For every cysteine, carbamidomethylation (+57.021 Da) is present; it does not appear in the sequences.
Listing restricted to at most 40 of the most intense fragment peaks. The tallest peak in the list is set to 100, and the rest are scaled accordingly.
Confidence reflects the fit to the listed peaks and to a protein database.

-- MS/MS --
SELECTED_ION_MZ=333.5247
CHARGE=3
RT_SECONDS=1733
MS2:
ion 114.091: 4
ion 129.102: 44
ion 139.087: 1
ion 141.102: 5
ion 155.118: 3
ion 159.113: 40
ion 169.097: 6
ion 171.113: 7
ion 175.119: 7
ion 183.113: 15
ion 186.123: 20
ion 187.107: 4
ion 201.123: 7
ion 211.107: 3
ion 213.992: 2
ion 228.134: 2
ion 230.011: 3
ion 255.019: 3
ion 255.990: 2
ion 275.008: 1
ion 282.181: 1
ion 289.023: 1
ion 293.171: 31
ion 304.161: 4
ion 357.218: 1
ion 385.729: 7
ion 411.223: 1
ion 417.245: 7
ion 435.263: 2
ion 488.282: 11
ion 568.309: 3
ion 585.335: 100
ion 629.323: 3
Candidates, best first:
* [+42.0106]-SVGKPALER [high, 99%]
Calculated monoisotopic mass: 997.5556 Da
Precursor mass error: -3.4 ppm
Intensity explained: 62%
Organism: Homo sapiens
Precursor neutral mass: 997.552 Da
Order not shown by the fragments: none
Annotated peaks: 585.34 = y5; 293.17 = y5++; 186.12 = int GK; 488.28 = y4; 385.73 = y7++; 417.25 = y3; 201.12 = a2; 175.12 = y1; 169.10 = int PA; 141.10 = int PA-CO; 304.16 = y2; 568.31 = y5-NH3; 211.11 = b2-H2O; 435.26 = y8++; 411.22 = int PALE; 357.22 = y6++; 282.18 = int PAL

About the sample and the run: The origin of the sample is Homo sapiens. The proteins were cleaved with trypsin. Fragmented by HCD.